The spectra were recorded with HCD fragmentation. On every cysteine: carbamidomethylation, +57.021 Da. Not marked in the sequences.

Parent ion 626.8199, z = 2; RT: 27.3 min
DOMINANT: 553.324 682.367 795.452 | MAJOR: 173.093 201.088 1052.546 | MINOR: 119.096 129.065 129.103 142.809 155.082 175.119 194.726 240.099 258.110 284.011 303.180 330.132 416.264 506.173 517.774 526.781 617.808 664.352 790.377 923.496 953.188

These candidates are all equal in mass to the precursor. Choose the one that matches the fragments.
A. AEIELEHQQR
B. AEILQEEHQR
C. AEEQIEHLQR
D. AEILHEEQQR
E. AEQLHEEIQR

It's C: AEEQIEHLQR. Ion types: b and y; matched: 5 for A, 5 for B, 10 for C, 5 for D and 6 for E.

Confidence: 99%
Interpreted peaks: 175.119 y1 | 303.180 y2 | 416.264 y3 | 553.324 y4 | 682.367 y5 | 795.452 y6 | 1052.546 y8 | 526.781 y8++ | 201.088 b2 | 330.132 b3 | 664.352 y5-H2O | 517.774 y8-H2O++ | 173.093 a2 | 240.099 int EQ-H2O | 258.110 int EQ